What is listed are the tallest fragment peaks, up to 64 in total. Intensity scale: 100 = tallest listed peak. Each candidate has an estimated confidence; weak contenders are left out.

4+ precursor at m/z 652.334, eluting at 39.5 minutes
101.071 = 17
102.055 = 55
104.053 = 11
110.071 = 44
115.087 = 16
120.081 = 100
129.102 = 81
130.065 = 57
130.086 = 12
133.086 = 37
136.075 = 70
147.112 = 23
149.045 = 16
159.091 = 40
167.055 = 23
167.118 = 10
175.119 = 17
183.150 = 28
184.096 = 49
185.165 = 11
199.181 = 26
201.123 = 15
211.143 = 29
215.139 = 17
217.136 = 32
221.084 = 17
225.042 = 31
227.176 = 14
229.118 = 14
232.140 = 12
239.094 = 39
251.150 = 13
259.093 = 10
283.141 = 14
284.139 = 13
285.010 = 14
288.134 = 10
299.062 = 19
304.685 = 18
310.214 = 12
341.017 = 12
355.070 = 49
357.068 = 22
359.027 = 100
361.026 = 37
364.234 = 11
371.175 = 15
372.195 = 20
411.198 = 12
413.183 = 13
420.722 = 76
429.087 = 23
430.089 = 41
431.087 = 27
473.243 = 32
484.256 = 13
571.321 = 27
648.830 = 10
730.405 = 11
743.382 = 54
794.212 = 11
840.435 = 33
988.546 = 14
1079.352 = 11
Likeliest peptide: MLK(+100.02)WKPWEPLVEEPPANQWK (confidence 85%); MLKWK(+100.02)PWEPLVEEPPANQWK (confidence 5%)
Positional isomers that this scan does not fully resolve.
Modifications: succinylation on K3; Cleavages seen: 5 of 19; Observed mass: 2605.307 Da; Order taken from the database: M1-K3, W4-P9, L10-E13, P15-W19
Matched peaks for the leading candidate: 147.112 y1 | 743.382 y6 | 372.195 y6++ | 840.435 y7 | 420.722 y7++ | 473.243 b3 | 648.830 b9++ | 129.102 y1-H2O | 130.086 y1-NH3 | 217.136 a2 | 101.071 Q immonium | 102.055 E immonium | 104.053 M immonium | 159.091 W immonium

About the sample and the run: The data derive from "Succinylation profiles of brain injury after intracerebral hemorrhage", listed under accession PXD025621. Source organism: Mus musculus. Recorded for this sample: strain: C57BL/6; material: brain tissue; treatment: sham (saline injection); time: 3 days after surgery; extract: succinyllysine-enriched peptides. Digestion: trypsin. Recorded with HCD fragmentation (instrument: Q Exactive HF).